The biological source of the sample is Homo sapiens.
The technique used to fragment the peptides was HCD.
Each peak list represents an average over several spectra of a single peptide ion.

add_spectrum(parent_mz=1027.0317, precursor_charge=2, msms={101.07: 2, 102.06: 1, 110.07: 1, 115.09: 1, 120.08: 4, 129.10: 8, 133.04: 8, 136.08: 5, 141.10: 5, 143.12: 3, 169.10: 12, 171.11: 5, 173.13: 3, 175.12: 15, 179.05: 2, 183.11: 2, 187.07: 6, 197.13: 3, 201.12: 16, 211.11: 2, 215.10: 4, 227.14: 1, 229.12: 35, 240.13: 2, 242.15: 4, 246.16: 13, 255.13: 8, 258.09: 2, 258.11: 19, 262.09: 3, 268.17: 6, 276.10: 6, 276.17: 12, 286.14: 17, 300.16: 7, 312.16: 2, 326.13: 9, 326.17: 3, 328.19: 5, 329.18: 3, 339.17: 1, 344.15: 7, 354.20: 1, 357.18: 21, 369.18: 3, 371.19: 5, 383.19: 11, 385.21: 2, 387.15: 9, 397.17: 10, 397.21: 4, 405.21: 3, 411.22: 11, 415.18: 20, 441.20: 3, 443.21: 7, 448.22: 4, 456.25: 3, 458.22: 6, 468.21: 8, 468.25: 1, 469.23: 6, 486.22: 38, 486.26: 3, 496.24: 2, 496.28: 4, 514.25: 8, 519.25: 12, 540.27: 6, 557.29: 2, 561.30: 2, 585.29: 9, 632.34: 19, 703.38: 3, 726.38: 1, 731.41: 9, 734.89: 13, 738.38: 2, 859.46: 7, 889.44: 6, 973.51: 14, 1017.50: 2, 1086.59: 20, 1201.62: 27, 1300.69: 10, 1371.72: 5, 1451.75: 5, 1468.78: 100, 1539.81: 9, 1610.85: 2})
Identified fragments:
175.12 → y1 +R
276.17 → y2 +T
405.21 → y3 +E
519.25 → y4 +N
632.34 → y5 +L
731.41 → y6 +V
859.46 → y7 +Q
973.51 → y8 +N
1086.59 → y9 +L
1201.62 → y10 +D
1300.69 → y11 +V
1371.72 → y12 +A
1468.78 → y13 +P
734.89 → y13^2+
1539.81 → y14 +A
1610.85 → y15 +A
229.12 → b2 +VE
328.19 → b3 +V
443.21 → b4 +D
514.25 → b5 +A
585.29 → b6 +A
1451.75 → y13-NH3
726.38 → y13-NH3^2+
211.11 → b2-H2O
496.24 → b5-H2O
201.12 → a2
486.26 → a5
557.29 → a6
141.10 → internal-AP-CO
143.12 → internal-AV-CO
169.10 → internal-AP
171.11 → internal-AV
187.07 → internal-DA
215.10 → internal-VD
240.13 → internal-AAP
258.11 → internal-DAA
268.17 → internal-PAV
286.14 → internal-VDA
326.13 → internal-EVD-H2O
339.17 → internal-LNE-H2O
344.15 → internal-EVD
357.18 → internal-LNE
383.19 → internal-PAVD
415.18 → internal-EVDA
456.25 → internal-VLNE
458.22 → internal-LNET
496.28 → internal-PAVDL
101.07 → imm(Q)
102.06 → imm(E)
Shortlist:
  VEVDAAPAVDLNQVLNETR, 0.99
Modified residues: none | Elemental formula: C87H145N25O32 | Protein match: Keratin, type I cuticular Ha3-II (KRT33B, Q14525) | Protein positions: 211-229 | Protein's organism: Homo sapiens